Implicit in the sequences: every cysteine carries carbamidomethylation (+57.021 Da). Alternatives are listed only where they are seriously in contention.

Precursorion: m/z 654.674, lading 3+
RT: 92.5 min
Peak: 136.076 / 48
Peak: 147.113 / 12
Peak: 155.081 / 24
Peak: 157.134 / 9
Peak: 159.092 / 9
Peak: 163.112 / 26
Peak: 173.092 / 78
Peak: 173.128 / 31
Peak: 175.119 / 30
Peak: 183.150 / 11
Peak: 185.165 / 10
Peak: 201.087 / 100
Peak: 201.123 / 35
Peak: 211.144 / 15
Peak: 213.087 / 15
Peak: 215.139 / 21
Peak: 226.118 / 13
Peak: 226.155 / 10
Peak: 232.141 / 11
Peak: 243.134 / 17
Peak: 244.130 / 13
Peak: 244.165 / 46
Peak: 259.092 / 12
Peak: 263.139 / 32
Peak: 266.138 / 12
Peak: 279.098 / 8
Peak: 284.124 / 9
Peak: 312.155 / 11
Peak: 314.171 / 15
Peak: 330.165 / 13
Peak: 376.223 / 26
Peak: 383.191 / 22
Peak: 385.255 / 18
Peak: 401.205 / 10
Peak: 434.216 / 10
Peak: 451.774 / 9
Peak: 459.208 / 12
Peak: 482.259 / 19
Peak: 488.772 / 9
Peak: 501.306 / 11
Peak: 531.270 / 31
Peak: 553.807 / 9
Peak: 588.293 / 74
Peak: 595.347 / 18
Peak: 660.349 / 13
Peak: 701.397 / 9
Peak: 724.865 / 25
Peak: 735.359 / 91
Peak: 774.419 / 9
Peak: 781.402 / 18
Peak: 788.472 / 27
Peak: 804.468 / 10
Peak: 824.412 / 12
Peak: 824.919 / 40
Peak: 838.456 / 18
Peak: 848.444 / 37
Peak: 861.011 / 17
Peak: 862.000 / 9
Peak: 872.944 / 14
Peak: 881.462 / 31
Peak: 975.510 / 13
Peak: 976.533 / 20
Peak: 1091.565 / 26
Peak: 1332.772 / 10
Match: AELSIEEVDKIFGPAMGR
Probability correct: 90%
Monoisotopic mass: 1960.9928 Da | Matched intensity: 65% | Backbone bonds with an ion: 14 of 17 | Measured neutral mass: 1961.000 Da | Order not fixed by the main ion series: A1-E2, E7-V8, A15-M16
Interpreted peaks: 155.081 is internal GP; 173.092 is a2; 173.128 is internal LS-CO; 175.119 is y1; 201.087 is b2; 201.123 is internal LS; 215.139 is internal EL-CO; 226.118 is internal GPA; 232.141 is y2; 243.134 is internal EL; 244.130 is internal DK; 259.092 is internal EE; 266.138 is y5 2+; 312.155 is internal ELS-H2O; 314.171 is b3; 330.165 is internal ELS; 383.191 is b4-H2O; 401.205 is b4; 434.216 is y4; 459.208 is internal SIEE; 488.772 is y9 2+; 531.270 is y5; 588.293 is y6; 660.349 is y12 2+; 724.865 is y13 2+; 735.359 is y7; 781.402 is y14 2+; 824.919 is y15 2+; 848.444 is y8; 872.944 is y16-NH3 2+; 881.462 is y16 2+; 976.533 is y9; 1091.565 is y10

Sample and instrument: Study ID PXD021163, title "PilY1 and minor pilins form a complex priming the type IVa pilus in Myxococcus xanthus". Taxonomy: Myxococcus xanthus DK 1622. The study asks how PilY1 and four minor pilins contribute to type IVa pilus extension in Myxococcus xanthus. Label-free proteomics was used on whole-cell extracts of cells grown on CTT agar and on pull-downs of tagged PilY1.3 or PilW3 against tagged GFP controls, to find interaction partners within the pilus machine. Recorded for this sample: strain: DK1622 derivative. Proteins were cut into peptides with trypsin. Mass spectrometer used: Q Exactive.